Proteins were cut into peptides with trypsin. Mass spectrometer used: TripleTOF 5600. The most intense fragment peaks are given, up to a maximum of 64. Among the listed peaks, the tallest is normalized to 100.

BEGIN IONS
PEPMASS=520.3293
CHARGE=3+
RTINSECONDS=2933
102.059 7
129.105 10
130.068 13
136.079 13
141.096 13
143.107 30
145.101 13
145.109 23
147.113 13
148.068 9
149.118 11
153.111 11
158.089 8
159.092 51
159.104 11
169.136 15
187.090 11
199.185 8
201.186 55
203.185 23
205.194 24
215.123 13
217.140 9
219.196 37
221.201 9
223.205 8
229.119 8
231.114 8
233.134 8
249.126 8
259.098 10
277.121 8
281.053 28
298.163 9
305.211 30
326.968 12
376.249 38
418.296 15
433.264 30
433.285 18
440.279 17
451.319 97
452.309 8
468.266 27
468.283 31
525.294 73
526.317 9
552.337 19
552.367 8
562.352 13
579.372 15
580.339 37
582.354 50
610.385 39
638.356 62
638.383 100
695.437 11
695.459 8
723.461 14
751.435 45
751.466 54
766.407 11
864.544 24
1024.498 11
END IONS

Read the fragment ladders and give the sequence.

The 3+ precursor ion, m/z 520.3293, has neutral mass 1557.966 Da.

y ions: C-terminus first, starting mass water plus a proton (19.018):
y1 451.319: +432.301 = K(+304.21)
y2 582.354: +131.035 = M
y3 695.437: +113.083 = L/I
End of the y ladder to MH+: 863.54 = residues left unassigned

b series from the N-terminal end, starting value H+ (1.007):
b1 468.283: +467.276 = Y with the terminal +304.21
b2 525.294: +57.011 = G
b3 638.383: +113.089 = L/I
b4 751.466: +113.083 = L/I
b5 864.544: +113.078 = L/I
Last b ion to whole peptide (MH+, less water): 676.42 = residues left unassigned

This spectrum was matched to [iTRAQ8plex]-YGLLILMK[iTRAQ8plex], which has a computed mass of 1557.978 Da. The steps do not tell L from I, so the letters chosen there are not shown by the ladders.

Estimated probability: 99%
Annotated peaks: 451.32 (y1), 582.35 (y2), 695.44 (y3), 468.28 (b1), 525.29 (b2), 638.38 (b3), 751.47 (b4), 864.54 (b5), 440.28 (a1), 610.39 (a3), 305.21 (tag ion)